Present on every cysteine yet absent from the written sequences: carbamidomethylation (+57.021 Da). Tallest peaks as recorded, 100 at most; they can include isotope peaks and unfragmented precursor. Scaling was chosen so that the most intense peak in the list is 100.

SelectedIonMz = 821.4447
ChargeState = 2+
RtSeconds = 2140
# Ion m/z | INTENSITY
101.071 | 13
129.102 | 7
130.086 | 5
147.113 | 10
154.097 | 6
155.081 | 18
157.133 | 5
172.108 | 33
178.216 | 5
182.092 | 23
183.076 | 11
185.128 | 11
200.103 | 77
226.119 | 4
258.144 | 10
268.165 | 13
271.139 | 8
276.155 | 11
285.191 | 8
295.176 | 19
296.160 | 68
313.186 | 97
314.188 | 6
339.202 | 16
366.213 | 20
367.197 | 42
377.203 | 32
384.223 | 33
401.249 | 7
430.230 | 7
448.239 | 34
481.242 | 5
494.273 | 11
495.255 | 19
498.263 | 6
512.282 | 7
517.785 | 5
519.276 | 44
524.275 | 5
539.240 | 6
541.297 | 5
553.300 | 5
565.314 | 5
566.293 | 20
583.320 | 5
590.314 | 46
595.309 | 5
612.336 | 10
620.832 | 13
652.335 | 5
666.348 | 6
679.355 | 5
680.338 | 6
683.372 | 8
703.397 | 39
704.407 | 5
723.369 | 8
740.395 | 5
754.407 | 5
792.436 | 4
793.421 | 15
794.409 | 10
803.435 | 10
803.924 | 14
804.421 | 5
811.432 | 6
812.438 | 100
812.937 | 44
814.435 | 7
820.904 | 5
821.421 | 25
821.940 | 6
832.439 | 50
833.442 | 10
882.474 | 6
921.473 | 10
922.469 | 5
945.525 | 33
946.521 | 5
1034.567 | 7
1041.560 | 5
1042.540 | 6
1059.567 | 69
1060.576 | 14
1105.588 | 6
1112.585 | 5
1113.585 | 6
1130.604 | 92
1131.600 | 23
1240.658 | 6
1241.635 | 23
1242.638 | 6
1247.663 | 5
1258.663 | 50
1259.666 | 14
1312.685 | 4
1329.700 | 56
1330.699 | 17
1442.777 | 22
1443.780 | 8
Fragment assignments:
- 147.11: y1 +K
- 276.16: y2 +E
- 377.20: y3 +T
- 448.24: y4 +A
- 519.28: y5 +A
- 590.31: y6 +A
- 703.40: y7 +L
- 832.44: y8 +E
- 945.53: y9 +L
- 1059.57: y10 +N
- 1130.60: y11 +A
- 1258.66: y12 +Q
- 1329.70: y13 +A
- 1442.78: y14 +L
- 200.10: b2 +QA
- 313.19: b3 +L
- 384.22: b4 +A
- 512.28: b5 +Q
- 583.32: b6 +A
- 129.10: y1-H2O
- 130.09: y1-NH3
- 258.14: y2-H2O
- 430.23: y4-H2O
- 814.44: y8-H2O
- 1041.56: y10-H2O
- 1042.54: y10-NH3
- 1112.59: y11-H2O
- 1113.59: y11-NH3
- 1240.66: y12-H2O
- 1241.64: y12-NH3
- 620.83: y12-H2O²⁺
- 182.09: b2-H2O
- 183.08: b2-NH3
- 295.18: b3-H2O
- 296.16: b3-NH3
- 366.21: b4-H2O
- 367.20: b4-NH3
- 494.27: b5-H2O
- 495.26: b5-NH3
- 565.31: b6-H2O
- 566.29: b6-NH3
- 679.36: b7-H2O
- 680.34: b7-NH3
- 792.44: b8-H2O
- 793.42: b8-NH3
- 921.47: b9-H2O
- 1034.57: b10-H2O
- 1105.59: b11-H2O
- 1247.66: b13-H2O
- 101.07: a1
- 172.11: a2
- 285.19: a3
- 812.44: precursor-H2O²⁺
- 157.13: AL-CO internal
- 185.13: AL internal
- 271.14: AQA internal
- 314.19: b3+i
- 704.41: y7+i
- 812.94: precursor-H2O²⁺+i
- 833.44: y8+i
- 922.47: b9-H2O+i
- 946.52: y9+i
- 1060.58: y10+i
- 1131.60: y11+i
- 1242.64: y12-NH3+i
- 1259.67: y12+i
- 1330.70: y13+i
- 1443.78: y14+i
Peptide call: QALAQANLELAAATEK
Estimated confidence: 99%
Next best: none
Molecular formula: C70H120N20O25; Calculated monoisotopic mass: 1640.8733 Da; Precursor error: +0.9 ppm; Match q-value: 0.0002; Observed mass: 1640.875 Da

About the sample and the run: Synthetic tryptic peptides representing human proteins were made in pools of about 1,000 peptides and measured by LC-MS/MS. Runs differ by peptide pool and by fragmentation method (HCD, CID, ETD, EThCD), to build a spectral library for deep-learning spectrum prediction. Experimental condition: run type: standard; material: synthetic tryptic peptide pool. MS/MS on Orbitrap Fusion ETD, fragmentation by HCD. Source: synthetic peptides.